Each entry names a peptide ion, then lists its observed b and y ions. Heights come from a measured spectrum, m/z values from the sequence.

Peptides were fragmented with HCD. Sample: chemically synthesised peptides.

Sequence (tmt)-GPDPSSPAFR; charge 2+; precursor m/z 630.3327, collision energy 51
175.12,56[y1] 287.19,30[b1] 322.19,7[y2] 384.24,4[b2]
490.28,14[y4] 499.27,100[b3] 577.31,5[y5] 596.32,3[b4]
664.34,4[y6] 683.36,6[b5] 761.39,41[y7] 770.39,6[b6]

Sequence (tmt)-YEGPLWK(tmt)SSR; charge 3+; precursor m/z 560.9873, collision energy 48
175.12,78[y1] 262.15,15[y2] 349.18,20[y3] 353.72,2[y4^2]
393.23,60[b1] 446.76,2[y5^2] 522.28,60[b2] 551.83,3[y7^2]
579.30,100[b3] 644.86,3[y9^2] 666.89,1[b7^2] 676.35,9[b4]
706.44,3[y4] 789.43,16[b5] 892.52,4[y5] 975.51,2[b6]
1102.66,2[y7] 1159.68,3[y8] 1288.72,2[y9]

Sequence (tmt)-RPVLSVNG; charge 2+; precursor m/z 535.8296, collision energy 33
190.08,58[y2] 289.15,7[y3] 348.24,18[b4^2] 376.18,3[y4]
386.27,19[b1] 391.76,79[b5^2] 441.29,55[b6^2] 498.31,100[b7^2]
582.39,5[b3] 685.39,4[y7] 695.48,9[b4] 782.51,25[b5]
881.58,20[b6]

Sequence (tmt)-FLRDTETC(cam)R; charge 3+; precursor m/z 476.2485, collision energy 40
175.12,100[y1] 218.60,2[y3^2] 323.72,18[b3^2] 335.15,23[y2]
377.24,93[b1] 381.23,34[b4^2] 431.75,13[b5^2] 436.20,63[y3]
469.21,3[y7^2] 490.32,43[b2] 496.27,30[b6^2] 525.75,11[y8^2]
546.80,10[b7^2] 565.24,33[y4] 626.81,12[b8^2] 646.42,2[b3]
666.29,43[y5] 781.31,31[y6] 1050.50,1[y8]

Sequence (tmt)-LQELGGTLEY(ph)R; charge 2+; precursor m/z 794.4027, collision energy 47
175.12,100[y1] 343.25,94[b1] 418.15,98[y2] 471.31,77[b2]
547.19,8[y3] 600.36,85[b3] 660.28,8[y4] 713.44,24[b4]
761.32,5[y5] 770.46,21[b5] 818.34,6[y6] 827.48,27[b6]
875.37,13[y7] 928.53,19[b7] 988.45,10[y8]

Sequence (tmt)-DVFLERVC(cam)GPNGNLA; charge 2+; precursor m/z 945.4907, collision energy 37
203.14,6[y2] 345.20,100[b1] 444.27,38[b2] 585.30,6[y6]
591.33,33[b3] 624.83,7[b8^2] 642.32,8[y7] 653.34,7[b9^2]
701.87,6[b10^2] 704.42,26[b4] 758.89,23[b11^2] 773.40,8[y14^2]
787.40,22[b12^2] 802.35,4[y8] 833.46,27[b5] 844.42,99[b13^2]
900.97,23[b14^2] 989.56,5[b6] 1057.52,15[y10] 1186.56,7[y11]
1248.66,5[b8] 1299.65,8[y12] 1446.72,10[y13] 1545.78,10[y14]

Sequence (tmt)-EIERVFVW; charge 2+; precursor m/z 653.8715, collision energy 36
205.10,61[y1] 304.17,30[y2] 359.21,48[b1] 379.22,83[b4^2]
428.76,13[b5^2] 472.30,54[b2] 502.29,100[b6^2] 551.83,61[b7^2]
601.34,52[b3] 706.40,39[y5] 835.45,17[y6] 948.53,91[y7]
1003.58,30[b6] 1102.65,13[b7]

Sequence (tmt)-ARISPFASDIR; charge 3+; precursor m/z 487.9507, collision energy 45
175.12,56[y1] 229.16,20[b2^2] 285.70,1[b3^2] 288.20,100[y2]
301.21,7[b1] 329.22,6[b4^2] 377.74,3[b5^2] 451.28,10[b6^2]
457.31,3[b2] 486.80,5[b7^2] 490.26,2[y4] 530.31,2[b8^2]
561.30,6[y5] 587.82,6[b9^2] 657.42,1[b4] 708.37,5[y6]
805.42,5[y7] 892.45,2[y8] 901.55,2[b6]

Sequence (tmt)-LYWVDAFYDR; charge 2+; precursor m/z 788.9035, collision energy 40
175.12,100[y1] 290.15,7[y2] 343.25,73[b1] 453.21,5[y3]
506.32,38[b2] 600.28,4[y4] 671.31,67[y5] 692.40,21[b3]
786.34,6[y6] 791.47,7[b4] 885.41,5[y7] 906.49,28[b5]
977.53,11[b6] 1071.49,8[y8] 1124.60,4[b7] 1234.55,10[y9]
1402.69,2[b9]

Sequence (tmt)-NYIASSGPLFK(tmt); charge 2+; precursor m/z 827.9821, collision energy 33
344.21,77[b1] 376.28,71[y1] 507.28,100[b2] 523.34,45[y2]
620.36,75[b3] 691.40,56[b4] 733.48,33[y4] 778.43,26[b5]
790.50,42[y5] 865.46,18[b6] 877.53,26[y6] 922.48,25[b7]
964.57,36[y7] 1035.60,42[y8] 1132.62,11[b9] 1148.69,16[y9]
1279.69,7[b10] 1311.75,6[y10]

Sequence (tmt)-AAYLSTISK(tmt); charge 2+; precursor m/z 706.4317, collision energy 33
301.21,81[b1] 372.24,93[b2] 376.28,49[y1] 463.31,86[y2]
535.31,100[b3] 576.39,29[y3] 648.39,73[b4] 677.44,40[y4]
735.42,37[b5] 764.47,88[y5] 836.47,28[b6] 877.56,44[y6]
949.56,22[b7] 1036.59,14[b8] 1040.62,32[y7] 1111.66,34[y8]

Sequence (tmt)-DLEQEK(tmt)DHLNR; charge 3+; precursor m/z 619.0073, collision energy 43
175.12,58[y1] 289.16,11[y2] 345.20,52[b1] 402.25,9[y3]
458.28,17[b2] 506.30,4[y6^2] 539.30,100[y4] 570.82,2[y7^2]
587.32,31[b3] 601.35,10[b6^2] 654.33,4[y5] 658.86,53[b7^2]
699.37,3[y9^2] 715.38,9[b4] 727.39,8[b8^2] 755.91,6[y10^2]
840.95,8[b10^2] 844.42,8[b5]